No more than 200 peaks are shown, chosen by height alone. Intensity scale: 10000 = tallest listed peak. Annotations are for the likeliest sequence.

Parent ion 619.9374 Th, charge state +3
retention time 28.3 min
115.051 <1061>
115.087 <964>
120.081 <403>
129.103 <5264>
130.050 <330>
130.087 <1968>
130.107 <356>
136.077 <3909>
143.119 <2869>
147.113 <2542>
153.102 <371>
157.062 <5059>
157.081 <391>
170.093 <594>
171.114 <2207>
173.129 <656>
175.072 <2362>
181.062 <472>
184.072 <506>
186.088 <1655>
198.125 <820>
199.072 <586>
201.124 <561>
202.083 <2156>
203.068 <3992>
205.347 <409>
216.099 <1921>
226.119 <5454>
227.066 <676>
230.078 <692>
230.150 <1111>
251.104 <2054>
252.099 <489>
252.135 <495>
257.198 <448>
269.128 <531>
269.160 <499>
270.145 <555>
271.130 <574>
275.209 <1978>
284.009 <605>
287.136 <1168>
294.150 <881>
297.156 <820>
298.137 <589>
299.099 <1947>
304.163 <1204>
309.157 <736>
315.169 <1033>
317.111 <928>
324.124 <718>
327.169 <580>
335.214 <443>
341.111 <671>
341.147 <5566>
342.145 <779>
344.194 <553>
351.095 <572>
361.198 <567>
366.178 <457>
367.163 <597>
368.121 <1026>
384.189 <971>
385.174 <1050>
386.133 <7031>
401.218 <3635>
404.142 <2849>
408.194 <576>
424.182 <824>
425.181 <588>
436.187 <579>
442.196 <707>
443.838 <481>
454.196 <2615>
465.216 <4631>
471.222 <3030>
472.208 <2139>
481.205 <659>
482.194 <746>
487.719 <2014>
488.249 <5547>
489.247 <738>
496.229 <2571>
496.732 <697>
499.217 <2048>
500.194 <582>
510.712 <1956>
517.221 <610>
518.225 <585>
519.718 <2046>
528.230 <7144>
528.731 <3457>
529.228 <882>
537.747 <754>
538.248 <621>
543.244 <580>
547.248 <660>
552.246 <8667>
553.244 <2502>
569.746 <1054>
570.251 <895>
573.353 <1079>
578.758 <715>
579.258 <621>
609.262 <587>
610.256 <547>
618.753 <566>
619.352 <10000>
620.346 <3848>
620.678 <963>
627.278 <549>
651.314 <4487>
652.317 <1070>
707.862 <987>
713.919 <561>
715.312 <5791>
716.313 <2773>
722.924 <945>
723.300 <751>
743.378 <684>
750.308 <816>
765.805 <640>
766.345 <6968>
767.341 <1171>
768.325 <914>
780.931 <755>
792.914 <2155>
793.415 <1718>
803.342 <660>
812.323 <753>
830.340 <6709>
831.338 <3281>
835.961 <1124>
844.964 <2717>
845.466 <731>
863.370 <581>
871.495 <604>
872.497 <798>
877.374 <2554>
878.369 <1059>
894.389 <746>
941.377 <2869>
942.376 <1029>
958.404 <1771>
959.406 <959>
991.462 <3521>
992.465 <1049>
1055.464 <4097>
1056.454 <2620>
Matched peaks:
m/z 552.246: y5
m/z 528.230: y9^2+
m/z 386.133: b4-H2O
m/z 766.345: y7-CH4SO
m/z 830.340: y7
m/z 715.312: y6
m/z 341.147: PQD internal
m/z 488.249: y5-CH4SO
m/z 226.119: PQ internal
m/z 129.103: y1-H2O
m/z 465.216: y4
m/z 651.314: y6-CH4SO
m/z 1055.464: y9
m/z 203.068: b2
m/z 136.077: immonium Y
m/z 401.218: y4-CH4SO
m/z 528.731: y9^2+ iso1
m/z 831.338: y7 iso1
m/z 941.377: y8-NH3
m/z 404.142: b4
m/z 716.313: y6 iso1
m/z 496.229: y9-CH4SO^2+
m/z 877.374: y16-NH3^2+
m/z 147.113: y1
m/z 175.072: a2
m/z 202.083: NS internal
m/z 251.104: YS internal
m/z 499.217: b5-H2O
m/z 519.718: y9-NH3^2+
m/z 130.087: y1-NH3
m/z 299.099: b3-H2O
m/z 216.099: NT internal
m/z 958.404: y8
m/z 186.088: AN internal
m/z 287.136: ANT internal
m/z 230.150: y2-CH4SO
m/z 652.317: y6-CH4SO iso1
m/z 569.746: y10-H2O^2+
m/z 315.169: NSI internal
m/z 942.376: y8-NH3 iso1
m/z 384.189: ANTP internal
m/z 959.406: y8 iso1
m/z 317.111: b3
m/z 570.251: y10-H2O^2+ iso1
m/z 294.150: y2
m/z 198.125: PQ-CO internal
m/z 297.156: NSI-H2O internal
m/z 812.323: y7-H2O
m/z 309.157: TPQ-H2O internal
m/z 578.758: y10^2+
m/z 442.196: TPQD internal
m/z 496.732: y9-CH4SO^2+ iso1
m/z 230.078: DN internal
m/z 173.129: SI-CO internal
m/z 579.258: y10^2+ iso1
m/z 327.169: TPQ internal
m/z 408.194: y3
m/z 201.124: SI internal
m/z 344.194: y3-CH4SO
m/z 269.128: ANT-H2O internal
m/z 184.072: NS-H2O internal
m/z 130.107: y1-H2O iso1
Best candidate: SDNSIANTPQDYSGNM[+15.9949]K, almost certain, 99%
Modified residues: oxidation on M16
Formula: C74H116N22O32S
Cleavages seen: 13 of 16
Source protein: Phosphatidylinositol-3-phosphate phosphatase MTMR7 (MTMR7, Q9Y216)
Residues: 571-587
Neutral mass: 1856.790 Da
Order not shown by the fragments: S1-D2, I5-N7

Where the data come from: Sampled organism(s): Homo sapiens. These are HCD spectra.